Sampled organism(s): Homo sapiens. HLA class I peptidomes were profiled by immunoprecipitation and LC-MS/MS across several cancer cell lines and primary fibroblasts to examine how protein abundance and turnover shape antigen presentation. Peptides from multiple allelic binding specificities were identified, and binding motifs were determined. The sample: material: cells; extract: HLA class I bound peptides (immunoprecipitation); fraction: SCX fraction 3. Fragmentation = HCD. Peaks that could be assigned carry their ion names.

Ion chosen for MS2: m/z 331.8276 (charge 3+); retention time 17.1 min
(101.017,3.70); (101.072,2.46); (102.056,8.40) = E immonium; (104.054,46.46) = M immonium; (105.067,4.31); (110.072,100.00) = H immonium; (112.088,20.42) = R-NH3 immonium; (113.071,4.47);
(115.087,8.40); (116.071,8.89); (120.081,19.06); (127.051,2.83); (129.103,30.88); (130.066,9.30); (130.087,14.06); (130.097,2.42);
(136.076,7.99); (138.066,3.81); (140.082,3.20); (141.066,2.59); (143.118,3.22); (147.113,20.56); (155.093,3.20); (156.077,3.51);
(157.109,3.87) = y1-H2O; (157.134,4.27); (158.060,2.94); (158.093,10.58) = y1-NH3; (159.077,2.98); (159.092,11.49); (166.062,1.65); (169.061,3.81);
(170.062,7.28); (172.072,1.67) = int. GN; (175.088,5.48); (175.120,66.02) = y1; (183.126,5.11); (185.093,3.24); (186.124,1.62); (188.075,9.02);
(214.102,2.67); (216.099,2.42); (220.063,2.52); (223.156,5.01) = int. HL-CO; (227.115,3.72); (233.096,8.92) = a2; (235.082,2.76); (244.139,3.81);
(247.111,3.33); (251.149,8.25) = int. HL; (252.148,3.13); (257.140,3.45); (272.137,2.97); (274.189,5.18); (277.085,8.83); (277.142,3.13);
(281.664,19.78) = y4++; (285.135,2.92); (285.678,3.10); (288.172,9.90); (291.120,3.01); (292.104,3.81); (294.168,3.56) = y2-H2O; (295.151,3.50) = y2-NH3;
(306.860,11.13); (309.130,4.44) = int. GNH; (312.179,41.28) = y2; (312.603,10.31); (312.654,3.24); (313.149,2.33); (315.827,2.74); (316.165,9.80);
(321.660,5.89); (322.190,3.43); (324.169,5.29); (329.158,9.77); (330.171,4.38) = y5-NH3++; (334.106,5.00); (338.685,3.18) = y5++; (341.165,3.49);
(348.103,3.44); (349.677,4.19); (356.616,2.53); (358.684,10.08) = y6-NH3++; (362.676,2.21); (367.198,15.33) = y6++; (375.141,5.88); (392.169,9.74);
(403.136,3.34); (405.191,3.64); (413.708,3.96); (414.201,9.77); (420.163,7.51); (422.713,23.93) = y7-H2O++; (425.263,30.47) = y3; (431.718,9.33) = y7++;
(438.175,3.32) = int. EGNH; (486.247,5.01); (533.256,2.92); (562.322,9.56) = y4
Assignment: MEGNHLHR, probability 99%
Modified residues: none
Calculated mass: 992.4610 Da
Mass error: -0.1 ppm
Backbone bonds with an ion: 7 of 7
Protein match: Membrane-bound transcription factor site-1 protease (MBTPS1, Q14703)
Residues: 900-907
Species: Homo sapiens
Measured neutral mass: 992.461 Da
Order taken from the database: none